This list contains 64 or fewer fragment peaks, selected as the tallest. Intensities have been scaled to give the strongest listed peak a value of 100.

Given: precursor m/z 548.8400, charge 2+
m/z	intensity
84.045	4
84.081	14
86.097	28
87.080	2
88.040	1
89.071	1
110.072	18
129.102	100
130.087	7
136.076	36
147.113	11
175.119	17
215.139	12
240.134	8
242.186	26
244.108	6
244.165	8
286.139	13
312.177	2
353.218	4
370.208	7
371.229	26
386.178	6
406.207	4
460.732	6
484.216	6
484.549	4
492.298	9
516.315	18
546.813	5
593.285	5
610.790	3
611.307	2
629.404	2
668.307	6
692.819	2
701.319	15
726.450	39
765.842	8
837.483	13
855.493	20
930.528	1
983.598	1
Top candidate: LKEPLPSGKK
Chance of being right: 99%
PTMs: none; Chemical formula: C50H89N13O14; Calculated mass: 1095.6652 Da; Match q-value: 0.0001; Protein match: Lysine-specific demethylase 5B (Kdm5b, Q80Y84); Stretches of unproven order: P6-K9
Assignments:
84.045 immonium E-H2O
84.081 immonium K-NH3
86.097 immonium L/I
129.102 y1-H2O
130.087 y1-NH3
147.113 y1
242.186 b2
353.218 b3-H2O
370.208 internal-PSGK
371.229 b3
492.298 y9^2+
516.315 y5
629.404 y6
726.450 y7
837.483 y8-H2O
855.493 y8
983.598 y9

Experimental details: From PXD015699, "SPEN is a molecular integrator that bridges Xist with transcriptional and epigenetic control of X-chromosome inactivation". Organism: Mus musculus. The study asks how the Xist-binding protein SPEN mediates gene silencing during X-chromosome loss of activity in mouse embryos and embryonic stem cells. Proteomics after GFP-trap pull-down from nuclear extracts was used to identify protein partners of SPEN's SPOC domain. The sample: material: nuclear extract; extract: GFP-trap immunoprecipitate. Digestion protease: trypsin. Which instrument and fragmentation? Q Exactive HF-X and HCD.